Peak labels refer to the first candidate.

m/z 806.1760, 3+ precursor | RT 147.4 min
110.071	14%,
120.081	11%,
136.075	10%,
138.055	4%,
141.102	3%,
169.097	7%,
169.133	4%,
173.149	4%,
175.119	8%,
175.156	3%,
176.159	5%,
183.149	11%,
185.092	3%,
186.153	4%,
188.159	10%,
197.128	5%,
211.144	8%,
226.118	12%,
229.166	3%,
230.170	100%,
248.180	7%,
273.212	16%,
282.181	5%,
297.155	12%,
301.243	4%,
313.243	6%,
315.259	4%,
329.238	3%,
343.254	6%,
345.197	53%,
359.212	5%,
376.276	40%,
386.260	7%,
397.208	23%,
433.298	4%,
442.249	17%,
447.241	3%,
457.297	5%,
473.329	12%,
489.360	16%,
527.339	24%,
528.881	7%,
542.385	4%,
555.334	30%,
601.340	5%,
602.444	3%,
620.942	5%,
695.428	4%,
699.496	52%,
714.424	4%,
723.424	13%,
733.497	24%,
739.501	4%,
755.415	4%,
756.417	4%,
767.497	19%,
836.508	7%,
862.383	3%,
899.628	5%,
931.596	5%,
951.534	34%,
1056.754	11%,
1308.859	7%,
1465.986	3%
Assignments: 141.10 is internal PA-CO; 169.10 is internal PA; 183.15 is internal PL-CO; 211.14 is internal PL; 226.12 is internal PQ; 230.17 is whole tag; 282.18 is internal LPA; 297.16 is internal PQA; 345.20 is b1; 376.28 is y1; 397.21 is internal PALD; 442.25 is b2; 489.36 is y2; 527.34 is a3; 528.88 is y5 2+; 542.39 is internal AIK(tmt); 555.33 is b3; 602.44 is y3; 620.94 is y7 2+; 695.43 is a5; 699.50 is y4; 723.42 is b5; 733.50 is y9 2+; 767.50 is internal PQAIK(tmt); 836.51 is b6; 931.60 is y13 2+; 951.53 is b7; 1056.75 is y5; 1465.99 is y9
Likeliest peptide: (tmt)-DPLPALDPQAIK(tmt)PILK(tmt) (0.99)
PTMs: a TMT 6/10/11-plex tag on the N-terminus, a TMT 6/10/11-plex tag on K12 and a TMT 6/10/11-plex tag on K16
Elemental formula: C105[13C]12H197N22[15N]3O28
Theoretical neutral mass: 2415.5074 Da
Error: -0.5 ppm
Cleavages seen: 12 of 15
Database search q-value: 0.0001
Observed mass: 2415.506 Da

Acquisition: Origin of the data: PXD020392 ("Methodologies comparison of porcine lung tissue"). The sample was prepared from Sus scrofa domesticus. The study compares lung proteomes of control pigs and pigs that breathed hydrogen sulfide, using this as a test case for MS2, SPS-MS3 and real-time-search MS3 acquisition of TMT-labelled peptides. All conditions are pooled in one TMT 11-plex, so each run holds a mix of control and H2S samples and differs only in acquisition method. Experimental condition: material: lung tissue; tmt mix: control and hydrogen sulfide inhalation lung samples; fraction: fraction 4. Cleavage enzyme: trypsin. Instrument: Orbitrap Fusion Lumos, HCD.